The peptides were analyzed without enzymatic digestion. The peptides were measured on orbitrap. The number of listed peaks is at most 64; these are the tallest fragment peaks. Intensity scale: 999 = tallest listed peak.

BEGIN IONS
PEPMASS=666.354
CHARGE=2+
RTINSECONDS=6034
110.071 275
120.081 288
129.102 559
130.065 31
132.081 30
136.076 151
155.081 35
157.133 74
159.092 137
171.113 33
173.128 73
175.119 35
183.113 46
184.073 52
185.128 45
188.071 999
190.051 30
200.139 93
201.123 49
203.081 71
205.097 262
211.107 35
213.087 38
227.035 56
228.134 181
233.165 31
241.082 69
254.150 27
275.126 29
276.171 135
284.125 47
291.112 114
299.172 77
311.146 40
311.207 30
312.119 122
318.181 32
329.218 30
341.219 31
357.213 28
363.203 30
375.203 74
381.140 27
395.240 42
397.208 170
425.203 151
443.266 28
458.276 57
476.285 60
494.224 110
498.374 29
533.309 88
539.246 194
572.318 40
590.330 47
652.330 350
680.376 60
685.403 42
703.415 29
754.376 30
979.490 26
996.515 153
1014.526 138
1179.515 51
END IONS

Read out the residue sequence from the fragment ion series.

Charge 2+ and m/z 666.354 put the neutral mass of the precursor at 1330.693 Da.

y series read C-terminus first; origin at water plus a proton (19.018):
y1 205.097: +186.079 = W
y2 318.181: +113.084 = L/I
y4 533.309: +215.128 = a mass that would fit K + S
y5 680.376: +147.067 = F
Delta mass, final y ion to intact peptide (MH+): 651.32 = a gap, not read here

From a start of one proton (1.007), the b ions read from the N-terminal end:
b2 241.082: +240.075 = a mass that would fit C + H
b3 312.119: +71.037 = A
b4 425.203: +113.084 = L/I
b5 539.246: +114.043 = N
b6 652.330: +113.084 = L/I
b ion 1014.526: +362.196 = a gap, not read here
The last b ion falls 299.16 short of MH+ minus water, which corresponds to a mass that would fit L/I + W

Reading, N- to C-terminus: [240.075 Da]ALNLF[215.128 Da]LW (unresolved stretches are given as masses). Mass does not tell L from I, so L stands for either.

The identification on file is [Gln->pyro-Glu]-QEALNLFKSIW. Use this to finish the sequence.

[Gln->pyro-Glu]-QE weighs 240.075, for the gap of 240.075.
KS weighs 215.127, for the gap of 215.128.
Its calculated mass is 1330.692 Da, and the precursor gives 1330.693.

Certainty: confident, 99%
Assigned peaks: 120.081 -> imm. F; 159.092 -> imm. W; 205.097 -> y1; 213.087 -> a2; 241.082 -> b2; 284.125 -> a3; 299.172 -> int ALN; 311.207 -> int KSI-H2O; 312.119 -> b3; 318.181 -> y2; 329.218 -> int KSI; 341.219 -> int LNL; 363.203 -> int FKS; 375.203 -> int NLF; 397.208 -> a4; 425.203 -> b4; 476.285 -> int LFKS; 533.309 -> y4; 539.246 -> b5; 652.330 -> b6; 680.376 -> y5; 996.515 -> b9-H2O; 1014.526 -> b9